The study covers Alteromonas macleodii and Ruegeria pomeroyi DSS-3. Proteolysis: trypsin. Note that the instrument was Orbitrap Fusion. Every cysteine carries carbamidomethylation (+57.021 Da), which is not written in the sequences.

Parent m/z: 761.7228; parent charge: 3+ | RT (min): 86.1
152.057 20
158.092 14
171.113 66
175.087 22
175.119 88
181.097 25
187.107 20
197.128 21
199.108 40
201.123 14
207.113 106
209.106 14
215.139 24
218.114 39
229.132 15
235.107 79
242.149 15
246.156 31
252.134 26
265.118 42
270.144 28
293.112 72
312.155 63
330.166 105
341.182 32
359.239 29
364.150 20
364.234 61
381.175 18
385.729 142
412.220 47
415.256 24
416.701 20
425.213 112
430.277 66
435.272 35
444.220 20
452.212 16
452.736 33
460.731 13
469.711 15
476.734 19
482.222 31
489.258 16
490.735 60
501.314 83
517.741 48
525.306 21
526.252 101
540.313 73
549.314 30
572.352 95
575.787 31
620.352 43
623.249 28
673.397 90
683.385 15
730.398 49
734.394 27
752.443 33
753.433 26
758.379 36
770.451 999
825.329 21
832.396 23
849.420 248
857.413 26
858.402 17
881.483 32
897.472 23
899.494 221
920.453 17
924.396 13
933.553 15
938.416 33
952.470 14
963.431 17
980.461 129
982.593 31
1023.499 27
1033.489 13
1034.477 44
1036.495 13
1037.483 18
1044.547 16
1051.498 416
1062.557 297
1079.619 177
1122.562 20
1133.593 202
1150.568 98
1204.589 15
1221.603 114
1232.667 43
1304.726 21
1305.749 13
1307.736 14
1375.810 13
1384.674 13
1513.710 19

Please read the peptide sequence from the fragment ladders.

The precursor is at m/z 761.7228, its charge is 3+, and its neutral mass is 2282.147 Da.

In the y series, reading runs from the C-terminus and begins at water plus a proton (19.018):
y1 175.119: +156.101 = R
y2 246.156: +71.037 = A
y3 359.239: +113.083 = L/I
y4 430.277: +71.038 = A
y5 501.314: +71.037 = A
y6 572.352: +71.038 = A
y7 673.397: +101.045 = T
y8 770.451: +97.054 = P
y9 899.494: +129.043 = E
y10 1062.557: +163.063 = Y
y11 1133.593: +71.036 = A
y12 1232.667: +99.074 = V
Delta mass, final y ion to intact peptide (MH+): 1050.49 = an unresolved gap

b ladder as read from the N-terminus, with a proton (1.007) as the base:
b? 364.234: +363.227 = an unresolved gap
b? 435.272: +71.038 = A
b? 549.314: +114.042 = N
b? 620.352: +71.038 = A
b? 734.394: +114.042 = N
b? 849.420: +115.026 = D
b? 980.461: +131.041 = M
b? 1051.498: +71.037 = A
b? 1150.568: +99.070 = V
b? 1221.603: +71.035 = A
b? 1384.674: +163.071 = Y
b? 1513.710: +129.036 = E

Partial sequence: <gap 363.227>ANANDMAVAYEPTAAALAR. L is written for L/I.

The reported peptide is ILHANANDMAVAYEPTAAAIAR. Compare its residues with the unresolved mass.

Gap 363.227 -> ILH (363.227)
Calculated mass 2282.148 Da; observed 2282.147 Da.

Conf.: 0.99
Matched peaks: 175.12 is y1, 246.16 is y2, 359.24 is y3, 430.28 is y4, 501.31 is y5, 572.35 is y6, 673.40 is y7, 770.45 is y8, 385.73 is y8^2+, 899.49 is y9, 1062.56 is y10, 1133.59 is y11, 1232.67 is y12, 364.23 is b3, 435.27 is b4, 549.31 is b5, 620.35 is b6, 734.39 is b7, 849.42 is b8, 425.21 is b8^2+, 980.46 is b9, 490.74 is b9^2+, 1051.50 is b10, 526.25 is b10^2+, 1150.57 is b11, 575.79 is b11^2+, 1221.60 is b12, 1384.67 is b13, 1513.71 is b14, 158.09 is y1-NH3, 229.13 is y2-NH3, 752.44 is y8-H2O, 881.48 is y9-H2O, 1044.55 is y10-H2O, 416.70 is b8-NH3^2+, 963.43 is b9-NH3, 482.22 is b9-NH3^2+, 1033.49 is b10-H2O, 1034.48 is b10-NH3, 517.74 is b10-NH3^2+, 952.47 is a9, 1023.50 is a10, 171.11 is int AV, 181.10 is int PT-H2O, 199.11 is int PT, 207.11 is int AY-CO, 235.11 is int AY, 242.15 is int AVA, 252.13 is int PTA-H2O, 265.12 is int YE-CO, 270.14 is int PTA, 293.11 is int YE, 341.18 is int PTAA, 364.15 is int AYE, 412.22 is int PTAAA, 525.31 is int PTAAAI